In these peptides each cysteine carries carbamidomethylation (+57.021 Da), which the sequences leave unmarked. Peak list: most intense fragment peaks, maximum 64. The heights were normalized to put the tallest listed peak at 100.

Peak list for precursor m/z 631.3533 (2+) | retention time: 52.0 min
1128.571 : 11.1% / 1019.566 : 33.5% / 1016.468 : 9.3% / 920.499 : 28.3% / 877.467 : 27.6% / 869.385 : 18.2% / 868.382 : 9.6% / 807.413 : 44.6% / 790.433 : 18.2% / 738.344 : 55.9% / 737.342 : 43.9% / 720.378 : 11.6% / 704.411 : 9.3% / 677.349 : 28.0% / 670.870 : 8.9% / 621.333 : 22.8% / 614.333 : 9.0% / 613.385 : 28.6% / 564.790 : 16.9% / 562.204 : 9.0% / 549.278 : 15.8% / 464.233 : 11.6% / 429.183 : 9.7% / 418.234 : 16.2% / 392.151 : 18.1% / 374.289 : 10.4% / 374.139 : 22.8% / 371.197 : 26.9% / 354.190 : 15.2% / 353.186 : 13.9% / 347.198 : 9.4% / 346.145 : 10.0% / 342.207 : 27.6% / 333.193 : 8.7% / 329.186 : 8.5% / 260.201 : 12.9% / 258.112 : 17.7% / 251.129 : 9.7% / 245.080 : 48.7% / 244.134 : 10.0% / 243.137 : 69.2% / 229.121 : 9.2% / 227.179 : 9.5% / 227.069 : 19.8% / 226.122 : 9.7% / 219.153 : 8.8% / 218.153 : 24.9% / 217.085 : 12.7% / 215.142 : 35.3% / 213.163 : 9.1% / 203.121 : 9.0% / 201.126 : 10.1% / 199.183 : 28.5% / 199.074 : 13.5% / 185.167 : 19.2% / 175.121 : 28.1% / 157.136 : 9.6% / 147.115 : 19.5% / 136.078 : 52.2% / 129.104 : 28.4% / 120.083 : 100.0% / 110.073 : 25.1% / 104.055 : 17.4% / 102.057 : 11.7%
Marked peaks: 175.12 [y1] | 720.38 [y6] | 807.41 [y7] | 920.50 [y8] | 1019.57 [y9] | 243.14 [b2] | 342.21 [b3] | 215.14 [a2] | 102.06 [Imm-E] | 104.06 [Imm-M]
Best match: IEVISTAMELR - 99%
PTMs: none
Formula: C54H96N14O18S
Calculated monoisotopic mass: 1260.6748 Da
Precursor error: +13.7 ppm
Explained intensity: 23%
Backbone bonds with an ion: 5 of 10
Measured neutral mass: 1260.692 Da
Stretches of unproven order: I1-E2, T6-L10
Looks chimeric with: EDFMGMMAEAK, charge 2, m/z 630.27; its peaks: 147.12 [y1] | 218.15 [y2] | 245.08 [b2] | 347.20 [y3] | 392.15 [b3] | 418.23 [y4] | 549.28 [y5] | 737.34 [y7] | 868.38 [y8]

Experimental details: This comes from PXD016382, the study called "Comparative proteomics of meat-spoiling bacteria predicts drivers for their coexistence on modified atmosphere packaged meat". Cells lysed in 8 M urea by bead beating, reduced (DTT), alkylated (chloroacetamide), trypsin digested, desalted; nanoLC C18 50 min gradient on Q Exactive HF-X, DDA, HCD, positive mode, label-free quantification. Recorded for this sample: material: bacterial cells; medium: meat simulation medium; time: exponential growth phase. The digesting enzyme was trypsin. These are HCD spectra acquired on Q Exactive HF-X.